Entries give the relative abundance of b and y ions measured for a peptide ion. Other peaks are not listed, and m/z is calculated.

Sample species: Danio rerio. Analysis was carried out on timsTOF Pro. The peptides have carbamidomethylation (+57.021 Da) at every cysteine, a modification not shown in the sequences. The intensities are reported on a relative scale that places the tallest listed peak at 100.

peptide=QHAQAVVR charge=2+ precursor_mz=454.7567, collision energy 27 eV
266.125; 15 (b2),
274.187; 16 (y2),
337.162; 18 (b3),
373.256; 20 (y3),
444.293; 24 (y4),
465.220; 13 (b4),
536.258; 23 (b5),
572.352; 44 (y5),
635.326; 8 (b6),
643.389; 100 (y6),
734.394; 3 (b7),
780.448; 3 (y7)

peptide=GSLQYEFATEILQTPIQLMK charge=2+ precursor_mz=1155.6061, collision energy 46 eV
258.145; 5 (b3),
278.153; 6 (y2),
386.203; 23 (b4),
391.237; 23 (y3),
519.296; 10 (y4),
549.267; 10 (b5),
632.380; 2 (y5),
678.309; 26 (b6),
729.433; 100 (y6),
825.378; 25 (b7),
830.480; 78 (y7),
896.415; 41 (b8),
958.539; 63 (y8),
997.463; 10 (b9),
1071.623; 59 (y9),
1126.505; 19 (b10),
1184.707; 8 (y10),
1239.589; 14 (b11),
1313.750; 11 (y11),
1352.673; 6 (b12),
1414.797; 11 (y12),
1480.732; 7 (b13),
1485.834; 8 (y13),
1581.780; 2 (b14),
1632.903; 1 (y14),
1678.832; 2 (b15)

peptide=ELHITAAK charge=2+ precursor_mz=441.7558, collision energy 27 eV
218.150; 46 (y2),
243.134; 36 (b2),
289.187; 63 (y3),
380.193; 43 (b3),
390.235; 100 (y4),
493.277; 36 (b4),
503.319; 31 (y5),
594.325; 24 (b5),
640.378; 44 (y6),
665.362; 34 (b6),
736.399; 42 (b7),
753.462; 15 (y7)

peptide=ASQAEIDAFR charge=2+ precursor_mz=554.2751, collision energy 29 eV
287.135; 19 (b3),
322.187; 6 (y2),
358.172; 56 (b4),
393.224; 47 (y3),
487.215; 15 (b5),
508.251; 38 (y4),
600.299; 19 (b6),
621.336; 100 (y5),
750.378; 48 (y6),
786.363; 6 (b8),
821.415; 44 (y7),
933.431; 6 (b9),
949.474; 13 (y8),
1036.506; 19 (y9)

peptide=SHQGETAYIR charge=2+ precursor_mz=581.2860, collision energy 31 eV
225.098; 30 (b2),
288.203; 8 (y2),
353.157; 24 (b3),
410.178; 14 (b4),
451.266; 12 (y3),
522.303; 8 (y4),
539.221; 11 (b5),
623.351; 26 (y5),
640.269; 6 (b6),
711.306; 5 (b7),
752.394; 6 (y6),
809.415; 100 (y7),
874.369; 11 (b8),
937.474; 68 (y8),
987.453; 5 (b9)

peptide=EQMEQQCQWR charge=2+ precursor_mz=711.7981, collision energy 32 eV
258.108; 51 (b2),
361.198; 95 (y2),
389.149; 100 (b3),
489.257; 36 (y3),
518.192; 41 (b4),
646.250; 6 (b5),
649.287; 94 (y4),
774.309; 9 (b6),
777.346; 76 (y5),
905.405; 26 (y6),
934.339; 18 (b7),
1034.447; 36 (y7),
1062.398; 12 (b8),
1165.488; 40 (y8),
1248.477; 12 (b9)